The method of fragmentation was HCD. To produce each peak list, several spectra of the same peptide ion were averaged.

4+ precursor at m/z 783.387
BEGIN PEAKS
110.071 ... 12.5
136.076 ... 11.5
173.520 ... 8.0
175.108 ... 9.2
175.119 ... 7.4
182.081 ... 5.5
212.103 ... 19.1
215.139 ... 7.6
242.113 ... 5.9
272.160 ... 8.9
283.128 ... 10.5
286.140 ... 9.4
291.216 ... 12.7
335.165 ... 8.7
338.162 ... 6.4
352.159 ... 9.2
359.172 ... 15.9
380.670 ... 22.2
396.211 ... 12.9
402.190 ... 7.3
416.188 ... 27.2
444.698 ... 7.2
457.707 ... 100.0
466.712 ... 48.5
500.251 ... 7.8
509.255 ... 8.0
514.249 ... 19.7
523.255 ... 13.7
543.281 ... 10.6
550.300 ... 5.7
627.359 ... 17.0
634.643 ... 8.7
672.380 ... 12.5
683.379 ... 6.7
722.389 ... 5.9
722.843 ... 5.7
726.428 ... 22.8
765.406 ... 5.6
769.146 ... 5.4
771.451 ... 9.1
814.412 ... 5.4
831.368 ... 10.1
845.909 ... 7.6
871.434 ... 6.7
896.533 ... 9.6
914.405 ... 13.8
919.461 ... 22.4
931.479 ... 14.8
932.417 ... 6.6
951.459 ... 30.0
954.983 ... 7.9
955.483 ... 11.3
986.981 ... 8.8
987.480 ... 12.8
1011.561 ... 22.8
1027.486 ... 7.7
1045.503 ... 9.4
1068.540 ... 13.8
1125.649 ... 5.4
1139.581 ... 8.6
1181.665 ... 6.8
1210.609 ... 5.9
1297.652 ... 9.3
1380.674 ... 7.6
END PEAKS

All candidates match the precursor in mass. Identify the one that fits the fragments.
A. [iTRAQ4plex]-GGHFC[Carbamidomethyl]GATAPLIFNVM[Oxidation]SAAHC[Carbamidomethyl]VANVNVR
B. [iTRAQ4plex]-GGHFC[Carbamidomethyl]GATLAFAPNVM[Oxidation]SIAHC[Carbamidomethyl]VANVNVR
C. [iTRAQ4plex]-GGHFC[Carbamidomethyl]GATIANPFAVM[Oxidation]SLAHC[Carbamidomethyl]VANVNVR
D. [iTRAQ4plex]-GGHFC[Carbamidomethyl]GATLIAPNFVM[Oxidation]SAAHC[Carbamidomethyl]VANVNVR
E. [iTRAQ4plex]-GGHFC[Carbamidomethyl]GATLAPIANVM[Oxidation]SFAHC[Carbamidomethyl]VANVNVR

The answer is [iTRAQ4plex]-GGHFC[Carbamidomethyl]GATLIAPNFVM[Oxidation]SAAHC[Carbamidomethyl]VANVNVR, option D. Ion types: b and y; matched: 17 for A, 16 for B, 16 for C, 23 for D and 16 for E.

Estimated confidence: 0.99
Fragment ions: immonium H (110.071), y1 (175.119), int(PN) (212.103), int(TL) (215.139), b5^2 (352.159), int(PNF) (359.172), b6^2 (380.670), b3 (396.211), b7^2 (416.188), b8-H2O^2 (457.707), b8^2 (466.712), b9-H2O^2 (514.249), b9^2 (523.255), b4 (543.281), y17^3 (634.643), y6 (672.380), y13^2 (722.843), y7 (771.451), b7 (831.368), y15^2 (845.909), b8-H2O (914.405), y17-CH4SO^2 (919.461), y8 (931.479), b8 (932.417), y17^2 (951.459), y18-CH4SO^2 (954.983), y18-CH4SO^2 13C (955.483), y18^2 (986.981), b18-H2O^2 (987.480), b9-H2O (1027.486), b9 (1045.503), y9 (1068.540), y10 (1139.581), y11 (1210.609), y12 (1297.652), y13-CH4SO (1380.674)